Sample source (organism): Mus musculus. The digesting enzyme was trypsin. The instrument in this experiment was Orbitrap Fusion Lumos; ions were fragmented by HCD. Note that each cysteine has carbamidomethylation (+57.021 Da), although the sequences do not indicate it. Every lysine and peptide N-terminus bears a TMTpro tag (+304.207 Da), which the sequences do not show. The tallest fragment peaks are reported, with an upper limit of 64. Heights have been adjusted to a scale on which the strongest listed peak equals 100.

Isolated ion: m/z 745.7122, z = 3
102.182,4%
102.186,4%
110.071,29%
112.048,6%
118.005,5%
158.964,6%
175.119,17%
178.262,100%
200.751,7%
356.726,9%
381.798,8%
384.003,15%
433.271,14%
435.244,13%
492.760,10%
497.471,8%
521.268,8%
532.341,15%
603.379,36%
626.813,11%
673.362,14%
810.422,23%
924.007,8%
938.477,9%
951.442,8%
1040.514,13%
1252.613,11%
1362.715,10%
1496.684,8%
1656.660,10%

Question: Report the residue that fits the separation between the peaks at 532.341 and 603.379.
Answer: Delta = 71.038; match: alanine (A) (residue mass 71.037).

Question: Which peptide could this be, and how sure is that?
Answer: {"QVAHEDGQQQHQEQLR": 0.99}

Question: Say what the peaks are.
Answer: 175.119 y1, 673.362 y5, 810.422 y6, 938.477 y7, 433.271 b1, 532.341 b2, 603.379 b3, 435.244 b5++, 492.760 b6++, 521.268 b7++, 110.071 immonium H

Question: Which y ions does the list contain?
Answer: y1, y5, y6 and y7.

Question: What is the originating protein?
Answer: Golgi integral membrane protein 4 (Golim4, Q8BXA1), residues 425 to 440.